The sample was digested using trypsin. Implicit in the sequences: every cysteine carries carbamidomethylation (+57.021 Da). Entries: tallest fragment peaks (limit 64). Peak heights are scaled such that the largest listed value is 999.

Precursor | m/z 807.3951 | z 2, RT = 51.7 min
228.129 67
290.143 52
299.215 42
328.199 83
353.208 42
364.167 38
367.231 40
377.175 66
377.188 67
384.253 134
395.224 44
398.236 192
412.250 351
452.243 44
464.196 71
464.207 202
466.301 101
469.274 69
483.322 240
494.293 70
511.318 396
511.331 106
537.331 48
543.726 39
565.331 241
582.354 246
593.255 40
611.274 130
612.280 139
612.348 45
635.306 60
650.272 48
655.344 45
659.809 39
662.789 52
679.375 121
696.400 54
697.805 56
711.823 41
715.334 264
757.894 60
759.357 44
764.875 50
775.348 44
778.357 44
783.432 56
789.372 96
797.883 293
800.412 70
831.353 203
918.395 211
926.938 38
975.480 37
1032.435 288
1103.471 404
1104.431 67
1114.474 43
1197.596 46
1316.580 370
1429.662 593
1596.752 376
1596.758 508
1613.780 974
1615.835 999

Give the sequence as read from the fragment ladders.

A precursor at m/z 807.3951 with charge 2+ means a neutral mass of 1612.776 Da.

Reading from the C-terminal end, the y series starts at water plus a proton (19.018):
y2 290.143: +271.125 = a gap that could be D + R
y3 377.175: +87.032 = S
y4 464.207: +87.032 = S
y5 611.274: +147.067 = F
y7 831.353: +220.079 = a gap that could be G + Y
y8 918.395: +87.042 = S
y9 1032.435: +114.040 = N
y10 1103.471: +71.036 = A
y12 1316.580: +213.109 = a gap that could be G + R, or N + V
y13 1429.662: +113.082 = L/I
Subtracting the last y ion from MH+: 184.12 = a gap that could be A + L/I

Reading from the N-terminal end, the b series starts at a proton (1.007):
b? 412.250: +411.243 = an unresolved gap
b? 511.318: +99.068 = V
b? 582.354: +71.036 = A
b? 696.400: +114.046 = N
b? 783.432: +87.032 = S

Between the cleavages of b 412.250 and y 1316.580, by the precursor mass: 114.04 = N

So far the sequence reads [184.12]LNVANS[220.079]FSS[271.125], with masses in place of the unread parts. Each L may be isoleucine.

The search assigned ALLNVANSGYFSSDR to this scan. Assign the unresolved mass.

The gap of 184.12 is AL, calculated 184.121.
The gap of 220.079 is GY, calculated 220.085.
The gap of 271.125 is DR, calculated 271.128.
The whole peptide comes to 1612.785 Da, against 1612.776 measured.

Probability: 99%
Fragment assignments:
290.143	y2
377.175	y3
395.224	b4-17
398.236	LNVA internal
412.250	b4
464.207	y4
483.322	a5
494.293	b5-17
511.318	b5
543.726	y10-17^2
565.331	b6-17
582.354	b6
593.255	y11-17^2
611.274	y5
650.272	y12-17^2
679.375	b7-17
696.400	b7
715.334	y13^2
783.432	b8
831.353	y7
918.395	y8
1032.435	y9
1103.471	y10
1316.580	y12
1429.662	y13
1613.780	parent